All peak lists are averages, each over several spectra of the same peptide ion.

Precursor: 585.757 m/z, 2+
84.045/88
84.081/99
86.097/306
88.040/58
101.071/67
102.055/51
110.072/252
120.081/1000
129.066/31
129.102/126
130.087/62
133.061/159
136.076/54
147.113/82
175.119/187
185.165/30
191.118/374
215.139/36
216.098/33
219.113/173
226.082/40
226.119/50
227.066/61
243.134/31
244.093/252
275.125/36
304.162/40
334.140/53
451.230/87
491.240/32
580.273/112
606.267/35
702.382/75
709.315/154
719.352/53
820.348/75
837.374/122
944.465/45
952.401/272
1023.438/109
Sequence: FADQEEFER
Est. probability: 99%
Could also be: none found
Modifications: none
Chemical formula: C51H71N13O19
Cleavages seen: 8 of 8
Stretches of unproven order: none
Peak identities:
120.08	immonium F
191.12	a2
952.40	y7
244.09	int DQ
175.12	y1
219.11	b2
709.32	y5
837.37	y6
580.27	y4
1023.44	y8
84.05	immonium E-H2O
451.23	y3
820.35	y6-NH3
101.07	immonium Q
88.04	immonium D
334.14	b3
102.06	immonium E
304.16	y2
216.10	int DQ-CO

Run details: The sample originates from Escherichia coli. Peptide fragmentation: HCD.